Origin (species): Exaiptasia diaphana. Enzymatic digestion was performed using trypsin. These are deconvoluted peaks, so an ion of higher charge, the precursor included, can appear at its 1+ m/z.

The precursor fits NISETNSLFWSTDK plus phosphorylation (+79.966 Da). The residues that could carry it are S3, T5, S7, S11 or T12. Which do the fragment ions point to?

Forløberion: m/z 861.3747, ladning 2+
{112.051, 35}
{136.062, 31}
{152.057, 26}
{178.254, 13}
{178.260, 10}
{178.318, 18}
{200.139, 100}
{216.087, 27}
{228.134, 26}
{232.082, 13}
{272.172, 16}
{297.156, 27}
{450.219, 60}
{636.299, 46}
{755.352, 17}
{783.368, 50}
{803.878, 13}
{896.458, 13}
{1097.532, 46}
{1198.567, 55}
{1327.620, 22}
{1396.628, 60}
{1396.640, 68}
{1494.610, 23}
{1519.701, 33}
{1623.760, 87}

It is on S3, making the peptide NIS[+79.9663]ETNSLFWSTDK. ion(s): y10 at 1198.567 and y11 at 1327.620 | fits: S3 | does not fit: T5. ion(s): y9 at 1097.532, y10 at 1198.567 and y11 at 1327.620 | fits: S3 | does not fit: S7. Looking at y4 at 450.219, y6 at 783.368 and y10 at 1198.567, the match is with S3, not with S11.

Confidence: 0.99
Matched peaks: 450.219 y4 | 636.299 y5 | 783.368 y6 | 896.458 y7 | 1097.532 y9 | 1198.567 y10 | 1327.620 y11 | 1494.610 y12 | 228.134 b2 | 1396.640 y12-H3PO4 | 755.352 y13-H3PO4(2+) | 297.156 b3-H3PO4 | 200.139 a2